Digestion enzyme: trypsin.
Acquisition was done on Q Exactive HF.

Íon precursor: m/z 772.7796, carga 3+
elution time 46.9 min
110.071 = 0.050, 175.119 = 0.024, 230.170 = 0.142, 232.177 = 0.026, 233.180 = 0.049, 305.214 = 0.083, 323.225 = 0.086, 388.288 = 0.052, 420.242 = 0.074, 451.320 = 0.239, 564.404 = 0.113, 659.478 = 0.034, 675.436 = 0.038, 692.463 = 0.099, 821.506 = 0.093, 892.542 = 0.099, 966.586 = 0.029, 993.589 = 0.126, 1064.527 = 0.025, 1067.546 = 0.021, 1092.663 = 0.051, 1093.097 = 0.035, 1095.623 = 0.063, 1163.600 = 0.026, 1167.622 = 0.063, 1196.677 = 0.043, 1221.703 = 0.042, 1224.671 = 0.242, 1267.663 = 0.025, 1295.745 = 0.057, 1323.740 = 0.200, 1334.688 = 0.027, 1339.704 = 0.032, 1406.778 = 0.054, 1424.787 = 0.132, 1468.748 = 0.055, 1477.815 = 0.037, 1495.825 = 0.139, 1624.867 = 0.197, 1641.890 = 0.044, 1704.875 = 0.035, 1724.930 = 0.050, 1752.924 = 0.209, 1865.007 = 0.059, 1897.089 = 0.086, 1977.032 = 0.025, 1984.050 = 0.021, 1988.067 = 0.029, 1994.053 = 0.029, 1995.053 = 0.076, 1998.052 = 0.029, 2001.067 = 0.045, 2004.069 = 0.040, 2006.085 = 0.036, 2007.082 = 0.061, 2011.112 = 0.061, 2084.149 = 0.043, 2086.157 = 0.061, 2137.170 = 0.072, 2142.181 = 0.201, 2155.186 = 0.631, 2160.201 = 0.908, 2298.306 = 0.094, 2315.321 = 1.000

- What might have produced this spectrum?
  (tmtpro)-DNK(tmtpro)EEVTAEQLK(tmtpro) (near certain, 99%)

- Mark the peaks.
  - 451.320: y1
- 564.404: y2
- 692.463: y3
- 821.506: y4
- 892.542: y5
- 993.589: y6
- 1092.663: y7
- 1221.703: y8
- 1897.089: y11
- 420.242: b1
- 966.586: b3
- 1095.623: b4
- 1224.671: b5
- 1323.740: b6
- 1424.787: b7
- 1495.825: b8
- 1624.867: b9
- 1752.924: b10
- 675.436: y3-NH3
- 1406.778: b7-H2O
- 1477.815: b8-H2O
- 1196.677: a5
- 1295.745: a6
- 1724.930: a10
- 305.214: intact tag